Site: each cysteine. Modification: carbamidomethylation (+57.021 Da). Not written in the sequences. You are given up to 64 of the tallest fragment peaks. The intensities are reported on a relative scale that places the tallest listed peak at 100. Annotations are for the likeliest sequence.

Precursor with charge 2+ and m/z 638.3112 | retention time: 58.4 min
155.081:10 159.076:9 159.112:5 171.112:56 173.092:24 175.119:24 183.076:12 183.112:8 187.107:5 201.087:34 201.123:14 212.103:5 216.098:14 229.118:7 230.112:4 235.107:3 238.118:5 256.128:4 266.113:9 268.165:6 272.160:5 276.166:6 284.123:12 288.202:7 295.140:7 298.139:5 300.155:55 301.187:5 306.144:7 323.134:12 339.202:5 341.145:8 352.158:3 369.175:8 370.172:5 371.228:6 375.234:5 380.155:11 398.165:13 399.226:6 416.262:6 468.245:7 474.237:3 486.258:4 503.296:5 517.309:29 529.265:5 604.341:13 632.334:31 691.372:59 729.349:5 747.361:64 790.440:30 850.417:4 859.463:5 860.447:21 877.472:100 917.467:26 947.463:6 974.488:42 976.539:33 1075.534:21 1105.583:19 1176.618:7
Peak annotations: 175.119 [y1 +R], 288.202 [y2 +L], 416.262 [y3 +Q], 517.309 [y4 +T], 632.334 [y5 +D], 747.361 [y6 +D], 860.447 [y7 +L], 917.467 [y8 +G], 974.488 [y9 +G], 1075.534 [y10 +T], 201.087 [b2 +EA], 529.265 [b6], 729.349 [y6-H2O], 183.076 [b2-H2O], 284.123 [b3-H2O], 341.145 [b4-H2O], 398.165 [b5-H2O], 173.092 [a2], 212.103 [ATG-H2O internal], 216.098 [TGG internal], 230.112 [ATG internal]
Plausible peptides:
  EATGGLDDTQLR | 99%
PTMs: none | Molecular formula: C51H86N16O22 | Calculated monoisotopic mass: 1274.6103 Da | Precursor error: -1.9 ppm | Share of listed intensity explained: 41% | Species: Ruegeria pomeroyi | Neutral mass: 1274.608 Da | Stretches of unproven order: E1-A2
Likely interfering peptide: VAEVSVSTQVTR (2+, m/z 638.35): 171.112 [b2], 276.166 [y2], 300.155 [b3], 375.234 [y3], 399.226 [b4], 486.258 [b5], 503.296 [y4], 604.341 [y5], 691.372 [y6], 790.440 [y7], 877.472 [y8], 976.539 [y9], 1105.583 [y10], 1176.618 [y11]

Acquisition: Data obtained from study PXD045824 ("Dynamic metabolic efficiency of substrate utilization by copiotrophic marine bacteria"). Species listed for the study: Alteromonas macleodii and Ruegeria pomeroyi DSS-3. The sample: strain: DSS-3; material: cells; medium: acetate. The sample was digested using trypsin. The spectra were recorded on Orbitrap Fusion.